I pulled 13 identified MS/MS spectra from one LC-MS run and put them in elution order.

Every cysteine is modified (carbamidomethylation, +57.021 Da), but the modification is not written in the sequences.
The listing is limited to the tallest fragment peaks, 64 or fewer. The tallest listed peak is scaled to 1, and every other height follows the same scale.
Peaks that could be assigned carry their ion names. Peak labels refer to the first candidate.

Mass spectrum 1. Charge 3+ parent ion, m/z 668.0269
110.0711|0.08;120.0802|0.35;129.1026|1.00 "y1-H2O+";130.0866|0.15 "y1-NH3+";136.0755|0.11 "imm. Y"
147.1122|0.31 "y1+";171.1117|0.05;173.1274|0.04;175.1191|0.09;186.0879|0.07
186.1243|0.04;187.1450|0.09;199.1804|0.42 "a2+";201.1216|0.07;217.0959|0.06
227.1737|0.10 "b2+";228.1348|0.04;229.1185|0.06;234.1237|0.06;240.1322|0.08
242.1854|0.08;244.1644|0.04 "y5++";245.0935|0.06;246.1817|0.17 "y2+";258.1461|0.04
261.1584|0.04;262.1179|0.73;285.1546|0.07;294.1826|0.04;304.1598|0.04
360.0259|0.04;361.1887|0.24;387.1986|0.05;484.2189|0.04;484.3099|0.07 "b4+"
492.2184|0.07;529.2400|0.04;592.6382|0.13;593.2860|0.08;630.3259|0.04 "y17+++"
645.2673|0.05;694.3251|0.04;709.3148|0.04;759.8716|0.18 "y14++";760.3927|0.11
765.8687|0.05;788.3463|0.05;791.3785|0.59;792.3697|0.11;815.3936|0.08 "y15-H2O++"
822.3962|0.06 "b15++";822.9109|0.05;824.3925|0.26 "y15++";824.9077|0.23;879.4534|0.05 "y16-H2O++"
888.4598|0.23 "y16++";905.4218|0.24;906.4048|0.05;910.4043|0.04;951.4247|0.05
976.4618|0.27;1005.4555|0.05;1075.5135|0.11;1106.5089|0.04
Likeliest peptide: ILKEGEGYERPNEGAIVK, very likely, 90%
Backbone bonds with an ion: 8 of 17

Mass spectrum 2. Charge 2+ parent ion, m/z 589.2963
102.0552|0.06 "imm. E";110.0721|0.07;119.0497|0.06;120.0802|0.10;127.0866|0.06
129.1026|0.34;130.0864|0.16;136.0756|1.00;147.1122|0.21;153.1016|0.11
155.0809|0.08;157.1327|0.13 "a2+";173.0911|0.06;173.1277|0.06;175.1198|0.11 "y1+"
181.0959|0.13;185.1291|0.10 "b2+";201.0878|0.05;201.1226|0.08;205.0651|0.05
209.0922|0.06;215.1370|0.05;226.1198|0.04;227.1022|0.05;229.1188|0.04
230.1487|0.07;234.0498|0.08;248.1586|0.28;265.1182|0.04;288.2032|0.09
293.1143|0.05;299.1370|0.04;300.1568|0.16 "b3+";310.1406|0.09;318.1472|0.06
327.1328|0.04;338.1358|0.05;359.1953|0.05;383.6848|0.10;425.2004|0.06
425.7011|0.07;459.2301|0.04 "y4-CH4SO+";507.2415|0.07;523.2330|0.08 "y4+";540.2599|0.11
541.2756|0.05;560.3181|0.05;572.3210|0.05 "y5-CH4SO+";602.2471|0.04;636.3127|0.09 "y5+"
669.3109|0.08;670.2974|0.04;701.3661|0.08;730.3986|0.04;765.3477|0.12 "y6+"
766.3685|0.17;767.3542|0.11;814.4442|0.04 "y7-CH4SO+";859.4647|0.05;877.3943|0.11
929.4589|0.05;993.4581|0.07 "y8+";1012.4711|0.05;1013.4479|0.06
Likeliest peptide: LADLELSM(+15.99)NR, very likely, 90%
Backbone bonds with an ion: 6 of 9

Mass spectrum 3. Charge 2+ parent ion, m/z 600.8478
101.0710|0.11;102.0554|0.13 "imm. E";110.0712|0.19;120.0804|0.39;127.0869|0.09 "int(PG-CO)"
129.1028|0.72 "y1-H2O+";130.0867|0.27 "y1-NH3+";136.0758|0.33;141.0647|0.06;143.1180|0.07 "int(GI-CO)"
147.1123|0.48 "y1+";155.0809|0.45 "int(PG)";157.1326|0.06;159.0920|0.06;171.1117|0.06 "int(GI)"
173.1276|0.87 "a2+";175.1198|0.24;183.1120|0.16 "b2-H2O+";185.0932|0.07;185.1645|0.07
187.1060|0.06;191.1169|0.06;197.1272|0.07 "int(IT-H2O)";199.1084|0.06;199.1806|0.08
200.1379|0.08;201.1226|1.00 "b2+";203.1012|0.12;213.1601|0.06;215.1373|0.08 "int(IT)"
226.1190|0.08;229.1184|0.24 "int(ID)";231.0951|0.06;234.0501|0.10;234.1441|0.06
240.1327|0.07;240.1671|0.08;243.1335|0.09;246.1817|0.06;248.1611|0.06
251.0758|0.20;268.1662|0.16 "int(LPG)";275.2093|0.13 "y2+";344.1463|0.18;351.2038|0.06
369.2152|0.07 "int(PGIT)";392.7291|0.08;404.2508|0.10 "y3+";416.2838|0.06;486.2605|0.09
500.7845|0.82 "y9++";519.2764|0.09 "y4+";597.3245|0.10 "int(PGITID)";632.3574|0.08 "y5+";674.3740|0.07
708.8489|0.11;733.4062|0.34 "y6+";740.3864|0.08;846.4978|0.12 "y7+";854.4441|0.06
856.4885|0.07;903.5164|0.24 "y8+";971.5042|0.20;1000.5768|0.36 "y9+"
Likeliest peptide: SLPGITIDEKK, near certain, 99%
Backbone bonds with an ion: 9 of 10

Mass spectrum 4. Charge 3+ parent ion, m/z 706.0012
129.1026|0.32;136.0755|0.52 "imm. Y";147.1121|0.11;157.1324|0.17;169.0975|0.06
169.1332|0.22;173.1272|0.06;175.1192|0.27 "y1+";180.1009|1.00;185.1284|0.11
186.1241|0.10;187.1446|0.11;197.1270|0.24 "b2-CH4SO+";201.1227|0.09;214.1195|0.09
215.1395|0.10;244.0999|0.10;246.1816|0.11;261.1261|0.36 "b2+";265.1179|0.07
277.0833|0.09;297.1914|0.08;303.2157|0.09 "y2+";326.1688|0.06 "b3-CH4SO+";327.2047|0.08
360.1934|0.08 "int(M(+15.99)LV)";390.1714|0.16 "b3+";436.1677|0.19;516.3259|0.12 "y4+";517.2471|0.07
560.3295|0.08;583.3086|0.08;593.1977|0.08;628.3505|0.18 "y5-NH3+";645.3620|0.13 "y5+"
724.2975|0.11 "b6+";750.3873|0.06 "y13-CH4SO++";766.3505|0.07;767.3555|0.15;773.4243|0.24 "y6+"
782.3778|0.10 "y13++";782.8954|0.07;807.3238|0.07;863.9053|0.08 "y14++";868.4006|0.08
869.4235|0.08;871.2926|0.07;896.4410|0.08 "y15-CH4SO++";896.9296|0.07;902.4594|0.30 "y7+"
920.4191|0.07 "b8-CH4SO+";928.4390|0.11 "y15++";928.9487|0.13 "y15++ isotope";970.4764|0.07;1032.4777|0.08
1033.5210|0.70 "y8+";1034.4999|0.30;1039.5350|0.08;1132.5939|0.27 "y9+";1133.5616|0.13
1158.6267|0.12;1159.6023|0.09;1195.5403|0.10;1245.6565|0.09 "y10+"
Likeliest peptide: LM(+15.99)EYGNM(+15.99)LVMEQENVKR, near certain, 99%
Backbone bonds with an ion: 13 of 16

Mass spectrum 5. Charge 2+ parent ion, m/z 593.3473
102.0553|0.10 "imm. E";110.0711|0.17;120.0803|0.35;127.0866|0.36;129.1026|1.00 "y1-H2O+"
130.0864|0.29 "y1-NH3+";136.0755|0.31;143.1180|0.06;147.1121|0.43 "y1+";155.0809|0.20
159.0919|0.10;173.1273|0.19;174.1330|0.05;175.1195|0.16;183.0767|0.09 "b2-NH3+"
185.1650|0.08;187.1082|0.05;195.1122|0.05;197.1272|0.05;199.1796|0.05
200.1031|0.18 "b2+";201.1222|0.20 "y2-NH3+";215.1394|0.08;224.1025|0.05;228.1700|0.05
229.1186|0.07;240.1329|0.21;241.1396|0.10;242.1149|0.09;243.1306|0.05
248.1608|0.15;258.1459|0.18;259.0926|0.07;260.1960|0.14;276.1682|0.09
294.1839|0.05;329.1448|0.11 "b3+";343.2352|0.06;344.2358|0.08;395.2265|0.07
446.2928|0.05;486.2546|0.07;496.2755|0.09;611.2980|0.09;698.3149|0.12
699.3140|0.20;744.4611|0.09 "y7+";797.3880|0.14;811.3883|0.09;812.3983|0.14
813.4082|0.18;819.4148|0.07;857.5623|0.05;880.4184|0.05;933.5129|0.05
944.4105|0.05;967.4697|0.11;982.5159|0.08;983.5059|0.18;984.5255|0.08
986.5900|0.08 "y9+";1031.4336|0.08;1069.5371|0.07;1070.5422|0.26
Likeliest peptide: AQEIVQSIVAK, very likely, 90%
Backbone bonds with an ion: 4 of 10

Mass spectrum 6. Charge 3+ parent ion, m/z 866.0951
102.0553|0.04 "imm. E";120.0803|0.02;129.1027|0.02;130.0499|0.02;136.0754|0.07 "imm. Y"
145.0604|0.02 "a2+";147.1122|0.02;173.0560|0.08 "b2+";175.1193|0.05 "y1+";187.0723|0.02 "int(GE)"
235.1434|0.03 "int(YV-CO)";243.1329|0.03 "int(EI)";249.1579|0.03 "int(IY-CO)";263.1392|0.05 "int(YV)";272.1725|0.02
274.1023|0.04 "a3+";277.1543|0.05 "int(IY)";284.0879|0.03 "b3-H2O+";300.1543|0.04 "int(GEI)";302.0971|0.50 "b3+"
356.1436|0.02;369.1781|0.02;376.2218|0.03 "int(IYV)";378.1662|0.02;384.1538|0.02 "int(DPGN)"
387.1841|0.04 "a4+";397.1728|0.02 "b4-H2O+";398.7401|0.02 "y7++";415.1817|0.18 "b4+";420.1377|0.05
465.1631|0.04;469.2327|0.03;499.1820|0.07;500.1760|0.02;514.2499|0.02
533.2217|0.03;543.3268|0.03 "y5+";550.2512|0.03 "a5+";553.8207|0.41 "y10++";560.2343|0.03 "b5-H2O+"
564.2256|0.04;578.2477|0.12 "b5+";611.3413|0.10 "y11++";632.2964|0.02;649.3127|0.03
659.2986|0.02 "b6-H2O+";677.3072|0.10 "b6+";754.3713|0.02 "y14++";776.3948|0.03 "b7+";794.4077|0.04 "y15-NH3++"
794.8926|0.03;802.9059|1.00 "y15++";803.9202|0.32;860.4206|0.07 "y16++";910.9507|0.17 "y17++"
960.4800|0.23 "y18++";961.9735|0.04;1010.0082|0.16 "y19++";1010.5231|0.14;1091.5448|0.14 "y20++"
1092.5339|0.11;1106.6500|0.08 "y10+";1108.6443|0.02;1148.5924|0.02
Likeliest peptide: DGEIYVVTDPGNDDPVNPRPGTLR, near certain, 99%
Backbone bonds with an ion: 14 of 23

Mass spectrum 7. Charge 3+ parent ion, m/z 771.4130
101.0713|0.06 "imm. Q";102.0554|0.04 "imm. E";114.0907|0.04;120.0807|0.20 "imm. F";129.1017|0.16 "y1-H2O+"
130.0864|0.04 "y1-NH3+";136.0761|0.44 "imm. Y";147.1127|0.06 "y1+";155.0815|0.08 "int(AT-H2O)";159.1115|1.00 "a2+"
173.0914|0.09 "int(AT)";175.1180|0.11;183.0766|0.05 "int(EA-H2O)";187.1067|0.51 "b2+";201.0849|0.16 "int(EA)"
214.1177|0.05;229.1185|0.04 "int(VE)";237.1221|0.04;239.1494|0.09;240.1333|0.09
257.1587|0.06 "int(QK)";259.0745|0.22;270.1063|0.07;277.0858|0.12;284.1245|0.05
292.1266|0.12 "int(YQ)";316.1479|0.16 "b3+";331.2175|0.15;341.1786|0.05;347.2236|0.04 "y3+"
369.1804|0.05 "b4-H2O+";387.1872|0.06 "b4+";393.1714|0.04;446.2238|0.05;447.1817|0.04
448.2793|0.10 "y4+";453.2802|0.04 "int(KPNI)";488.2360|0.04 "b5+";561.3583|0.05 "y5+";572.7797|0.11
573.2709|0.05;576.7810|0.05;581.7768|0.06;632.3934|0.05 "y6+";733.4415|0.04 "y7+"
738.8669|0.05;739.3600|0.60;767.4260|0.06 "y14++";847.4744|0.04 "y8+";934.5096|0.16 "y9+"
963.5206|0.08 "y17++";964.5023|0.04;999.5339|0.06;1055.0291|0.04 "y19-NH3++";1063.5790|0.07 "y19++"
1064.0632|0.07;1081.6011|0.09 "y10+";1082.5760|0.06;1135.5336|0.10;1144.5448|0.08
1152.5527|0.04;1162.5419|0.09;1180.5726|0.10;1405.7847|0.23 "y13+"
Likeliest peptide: SVEATYQKPNIFSNTAITSLK, near certain, 99%
Backbone bonds with an ion: 15 of 20

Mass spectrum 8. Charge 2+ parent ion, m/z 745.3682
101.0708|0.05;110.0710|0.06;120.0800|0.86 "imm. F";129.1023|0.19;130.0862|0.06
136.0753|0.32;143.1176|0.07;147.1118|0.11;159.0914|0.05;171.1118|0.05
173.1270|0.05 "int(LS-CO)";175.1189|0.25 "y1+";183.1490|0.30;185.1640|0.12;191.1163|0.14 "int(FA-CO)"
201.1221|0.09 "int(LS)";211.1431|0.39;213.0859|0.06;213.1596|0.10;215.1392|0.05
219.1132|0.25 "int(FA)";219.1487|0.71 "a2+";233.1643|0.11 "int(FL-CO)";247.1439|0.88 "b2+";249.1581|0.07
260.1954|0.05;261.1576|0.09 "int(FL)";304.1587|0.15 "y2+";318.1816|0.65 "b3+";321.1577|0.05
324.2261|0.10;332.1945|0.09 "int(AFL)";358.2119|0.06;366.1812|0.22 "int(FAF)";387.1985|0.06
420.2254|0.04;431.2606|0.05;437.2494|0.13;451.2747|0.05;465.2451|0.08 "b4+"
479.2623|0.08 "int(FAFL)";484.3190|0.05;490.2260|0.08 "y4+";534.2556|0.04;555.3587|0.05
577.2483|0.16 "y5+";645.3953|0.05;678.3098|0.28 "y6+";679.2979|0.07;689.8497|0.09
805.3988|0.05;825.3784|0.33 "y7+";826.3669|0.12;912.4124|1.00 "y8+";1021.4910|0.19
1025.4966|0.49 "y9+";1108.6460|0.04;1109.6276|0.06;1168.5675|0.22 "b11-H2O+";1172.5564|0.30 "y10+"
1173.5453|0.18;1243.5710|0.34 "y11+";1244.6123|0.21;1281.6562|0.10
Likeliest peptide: VFAFLSFTSGEER, near certain, 99%
Backbone bonds with an ion: 10 of 12

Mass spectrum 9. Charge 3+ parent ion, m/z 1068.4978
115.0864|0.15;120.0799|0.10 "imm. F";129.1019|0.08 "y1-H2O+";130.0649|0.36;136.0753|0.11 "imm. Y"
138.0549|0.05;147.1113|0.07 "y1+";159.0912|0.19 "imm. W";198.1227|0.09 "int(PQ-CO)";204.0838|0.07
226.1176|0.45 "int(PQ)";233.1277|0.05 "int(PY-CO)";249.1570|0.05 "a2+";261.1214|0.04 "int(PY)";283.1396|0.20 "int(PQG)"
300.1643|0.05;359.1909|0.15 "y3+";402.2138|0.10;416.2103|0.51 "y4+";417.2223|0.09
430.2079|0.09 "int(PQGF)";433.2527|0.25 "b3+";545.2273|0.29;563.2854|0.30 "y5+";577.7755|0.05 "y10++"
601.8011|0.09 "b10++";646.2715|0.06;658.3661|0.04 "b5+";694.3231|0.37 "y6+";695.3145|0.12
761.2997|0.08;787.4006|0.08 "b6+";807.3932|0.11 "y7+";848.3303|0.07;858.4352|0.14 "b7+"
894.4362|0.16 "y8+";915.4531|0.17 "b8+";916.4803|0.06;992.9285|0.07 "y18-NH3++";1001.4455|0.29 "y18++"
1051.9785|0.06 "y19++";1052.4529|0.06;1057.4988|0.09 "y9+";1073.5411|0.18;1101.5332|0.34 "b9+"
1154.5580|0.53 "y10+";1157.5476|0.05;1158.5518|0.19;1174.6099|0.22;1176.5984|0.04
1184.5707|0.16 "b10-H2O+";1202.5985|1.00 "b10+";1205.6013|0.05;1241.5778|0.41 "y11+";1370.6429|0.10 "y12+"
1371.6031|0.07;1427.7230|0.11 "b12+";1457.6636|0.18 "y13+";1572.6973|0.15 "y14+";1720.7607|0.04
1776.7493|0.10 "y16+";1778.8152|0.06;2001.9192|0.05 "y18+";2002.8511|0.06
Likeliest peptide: YLRPQEAGWTPQGFDSESPYSIMFGPDK, near certain, 99%
Backbone bonds with an ion: 21 of 27

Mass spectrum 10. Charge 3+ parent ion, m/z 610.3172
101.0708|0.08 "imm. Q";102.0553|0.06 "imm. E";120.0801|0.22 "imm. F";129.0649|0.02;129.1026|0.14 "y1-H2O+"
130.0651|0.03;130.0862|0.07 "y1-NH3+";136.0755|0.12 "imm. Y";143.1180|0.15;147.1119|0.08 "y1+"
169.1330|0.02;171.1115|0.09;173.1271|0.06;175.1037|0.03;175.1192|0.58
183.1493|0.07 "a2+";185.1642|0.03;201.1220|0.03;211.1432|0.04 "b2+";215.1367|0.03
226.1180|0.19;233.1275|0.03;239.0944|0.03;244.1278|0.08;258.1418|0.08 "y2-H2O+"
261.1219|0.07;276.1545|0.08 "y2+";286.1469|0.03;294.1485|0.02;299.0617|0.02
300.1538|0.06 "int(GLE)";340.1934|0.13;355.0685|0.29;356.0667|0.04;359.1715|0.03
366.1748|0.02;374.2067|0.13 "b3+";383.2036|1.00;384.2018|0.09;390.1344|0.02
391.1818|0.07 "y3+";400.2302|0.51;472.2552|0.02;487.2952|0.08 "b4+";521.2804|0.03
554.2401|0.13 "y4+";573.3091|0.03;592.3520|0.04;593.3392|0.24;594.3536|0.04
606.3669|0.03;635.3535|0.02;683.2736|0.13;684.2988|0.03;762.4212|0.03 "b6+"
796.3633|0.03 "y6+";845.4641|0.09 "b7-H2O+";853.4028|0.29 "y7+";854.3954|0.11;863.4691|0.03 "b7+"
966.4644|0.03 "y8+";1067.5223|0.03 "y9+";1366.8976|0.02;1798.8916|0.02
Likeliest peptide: LPYIFQTLGLEYDEK, near certain, 99%
Backbone bonds with an ion: 11 of 14

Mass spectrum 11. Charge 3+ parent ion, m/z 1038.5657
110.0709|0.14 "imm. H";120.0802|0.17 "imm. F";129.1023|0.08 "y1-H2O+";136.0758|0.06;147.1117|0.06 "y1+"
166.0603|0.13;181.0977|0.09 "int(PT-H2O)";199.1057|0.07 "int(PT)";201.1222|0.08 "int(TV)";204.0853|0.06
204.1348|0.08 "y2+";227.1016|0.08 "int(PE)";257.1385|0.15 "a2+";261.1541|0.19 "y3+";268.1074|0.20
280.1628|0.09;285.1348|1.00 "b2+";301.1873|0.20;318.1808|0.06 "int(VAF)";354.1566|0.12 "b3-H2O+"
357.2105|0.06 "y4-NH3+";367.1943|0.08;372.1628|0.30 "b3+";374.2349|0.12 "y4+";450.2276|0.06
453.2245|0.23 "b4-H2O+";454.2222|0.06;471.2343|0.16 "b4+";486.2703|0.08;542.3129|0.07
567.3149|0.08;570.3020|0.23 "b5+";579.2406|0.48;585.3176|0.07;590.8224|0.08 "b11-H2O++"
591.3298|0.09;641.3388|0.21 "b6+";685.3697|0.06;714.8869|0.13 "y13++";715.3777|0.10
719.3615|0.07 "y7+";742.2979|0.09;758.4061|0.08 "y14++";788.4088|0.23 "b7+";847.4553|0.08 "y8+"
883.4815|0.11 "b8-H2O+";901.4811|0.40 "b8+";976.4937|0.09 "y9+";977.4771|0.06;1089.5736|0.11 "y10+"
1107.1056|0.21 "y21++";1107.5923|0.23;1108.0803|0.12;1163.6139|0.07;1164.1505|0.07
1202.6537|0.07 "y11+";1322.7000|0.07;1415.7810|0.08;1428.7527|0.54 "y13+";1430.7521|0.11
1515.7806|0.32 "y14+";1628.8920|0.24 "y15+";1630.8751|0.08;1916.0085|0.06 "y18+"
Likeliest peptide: FHSVVAFLPTVSTVLSPEIIEKESEIGGK, near certain, 99%
Backbone bonds with an ion: 20 of 28

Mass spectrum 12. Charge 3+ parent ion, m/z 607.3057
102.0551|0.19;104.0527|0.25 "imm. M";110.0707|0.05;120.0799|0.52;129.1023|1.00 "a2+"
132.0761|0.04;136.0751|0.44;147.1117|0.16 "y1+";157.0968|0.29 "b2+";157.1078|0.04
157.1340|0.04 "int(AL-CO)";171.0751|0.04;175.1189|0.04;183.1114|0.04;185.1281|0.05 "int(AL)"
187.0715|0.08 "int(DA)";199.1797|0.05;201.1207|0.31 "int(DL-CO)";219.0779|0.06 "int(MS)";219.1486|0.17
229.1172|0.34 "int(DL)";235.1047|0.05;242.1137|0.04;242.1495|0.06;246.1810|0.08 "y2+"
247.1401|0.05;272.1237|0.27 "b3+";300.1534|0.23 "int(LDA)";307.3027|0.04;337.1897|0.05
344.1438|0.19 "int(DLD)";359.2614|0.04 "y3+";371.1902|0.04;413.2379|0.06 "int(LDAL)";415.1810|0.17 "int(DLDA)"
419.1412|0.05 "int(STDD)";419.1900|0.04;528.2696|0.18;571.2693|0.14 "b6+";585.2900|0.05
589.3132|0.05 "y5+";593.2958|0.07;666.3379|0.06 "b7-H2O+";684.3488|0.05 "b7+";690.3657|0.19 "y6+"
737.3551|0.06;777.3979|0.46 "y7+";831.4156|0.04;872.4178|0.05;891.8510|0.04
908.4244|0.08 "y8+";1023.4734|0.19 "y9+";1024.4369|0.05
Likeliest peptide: GVDLDALLDMSTDDLVK, near certain, 99%
Backbone bonds with an ion: 12 of 16

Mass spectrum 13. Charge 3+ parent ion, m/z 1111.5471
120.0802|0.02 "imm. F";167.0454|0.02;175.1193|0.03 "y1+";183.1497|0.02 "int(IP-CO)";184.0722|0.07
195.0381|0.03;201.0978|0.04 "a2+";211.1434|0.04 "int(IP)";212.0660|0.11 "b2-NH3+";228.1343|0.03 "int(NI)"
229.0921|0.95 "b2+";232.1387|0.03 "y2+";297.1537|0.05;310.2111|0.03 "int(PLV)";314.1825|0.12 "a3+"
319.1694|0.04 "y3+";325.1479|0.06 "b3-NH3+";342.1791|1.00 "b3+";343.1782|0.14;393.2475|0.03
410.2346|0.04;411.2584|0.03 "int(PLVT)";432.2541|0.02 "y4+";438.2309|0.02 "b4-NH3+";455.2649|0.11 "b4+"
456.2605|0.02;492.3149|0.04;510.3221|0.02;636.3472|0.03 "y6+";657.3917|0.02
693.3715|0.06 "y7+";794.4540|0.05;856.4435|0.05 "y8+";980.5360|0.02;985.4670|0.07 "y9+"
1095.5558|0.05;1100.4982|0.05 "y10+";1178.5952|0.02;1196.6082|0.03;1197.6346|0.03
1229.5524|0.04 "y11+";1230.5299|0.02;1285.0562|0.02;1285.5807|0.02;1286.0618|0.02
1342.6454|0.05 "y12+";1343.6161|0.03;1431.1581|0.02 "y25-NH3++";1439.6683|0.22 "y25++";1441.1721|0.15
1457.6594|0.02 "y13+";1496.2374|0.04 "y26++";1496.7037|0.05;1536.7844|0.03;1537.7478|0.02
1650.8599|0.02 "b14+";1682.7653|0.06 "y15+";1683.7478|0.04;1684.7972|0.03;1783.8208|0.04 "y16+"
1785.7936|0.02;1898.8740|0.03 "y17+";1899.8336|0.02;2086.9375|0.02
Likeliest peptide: NNIIPLVTVFHWDTPQDLEDEYGGFLSGR, near certain, 99%
Backbone bonds with an ion: 18 of 28

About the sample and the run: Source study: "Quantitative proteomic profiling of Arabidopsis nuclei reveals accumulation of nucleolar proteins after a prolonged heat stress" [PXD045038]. Organism(s): Arabidopsis thaliana. The sample: strain: Col-0; material: seedling nuclei; time: 15-day-old seedlings; medium: MS medium with 1% sucrose; extract: nuclear protein extract. The proteins were cleaved with trypsin. Data were collected on Q Exactive Plus.